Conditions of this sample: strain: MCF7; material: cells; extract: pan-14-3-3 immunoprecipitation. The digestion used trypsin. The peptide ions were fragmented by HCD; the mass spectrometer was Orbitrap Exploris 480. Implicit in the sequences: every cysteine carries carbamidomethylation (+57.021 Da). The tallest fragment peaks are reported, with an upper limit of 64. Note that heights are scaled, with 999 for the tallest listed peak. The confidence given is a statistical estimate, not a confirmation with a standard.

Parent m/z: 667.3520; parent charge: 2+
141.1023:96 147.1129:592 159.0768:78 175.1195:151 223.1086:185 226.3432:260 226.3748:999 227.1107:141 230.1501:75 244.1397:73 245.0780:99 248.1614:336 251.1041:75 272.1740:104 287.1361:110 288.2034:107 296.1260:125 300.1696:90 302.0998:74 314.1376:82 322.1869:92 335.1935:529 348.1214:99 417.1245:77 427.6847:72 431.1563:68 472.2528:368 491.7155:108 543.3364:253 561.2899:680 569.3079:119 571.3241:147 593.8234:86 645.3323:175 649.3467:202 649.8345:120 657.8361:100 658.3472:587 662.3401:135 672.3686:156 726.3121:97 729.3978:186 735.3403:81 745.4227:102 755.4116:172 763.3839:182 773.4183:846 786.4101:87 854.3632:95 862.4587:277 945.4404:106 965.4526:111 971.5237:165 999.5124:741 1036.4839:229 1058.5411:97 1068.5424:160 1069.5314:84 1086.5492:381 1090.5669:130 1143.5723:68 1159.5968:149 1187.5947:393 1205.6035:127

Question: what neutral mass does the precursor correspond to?
From (m/z − 1.00728) × 2 we get 1332.689 Da.

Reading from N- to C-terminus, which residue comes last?
Lysine [K].

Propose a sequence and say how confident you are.
SRLDVTTPESTK
How sure: secure

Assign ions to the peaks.
147.1129 = y1, 227.1107 = b2-NH3, 230.1501 = y2-H2O, 244.1397 = b2, 248.1614 = y2, 296.1260 = internal PES-H2O, 314.1376 = internal PES, 335.1935 = y3, 472.2528 = b4, 561.2899 = y5, 571.3241 = b5, 658.3472 = parent-H2O++, 662.3401 = y6, 672.3686 = b6, 745.4227 = a7, 755.4116 = b7-H2O, 763.3839 = y7, 773.4183 = b7, 862.4587 = y8, 971.5237 = a9, 999.5124 = b9, 1068.5424 = b10-H2O, 1069.5314 = b10-NH3, 1086.5492 = b10, 1090.5669 = y10, 1159.5968 = a11, 1187.5947 = b11

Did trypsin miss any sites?
It contains 1, located after R2.

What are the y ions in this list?
y1, y2, y3, y5, y6, y7, y8 and y10.

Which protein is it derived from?
Isoform 5 of Protein spire homolog 1 (SPIRE1, Q08AE8-5), residues 274 to 285 (other genes whose proteins hold it: 2).

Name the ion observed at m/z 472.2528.
The annotation at m/z 472.2528 is b4, which stands for the first 4 residues (SRLD), charge 1+.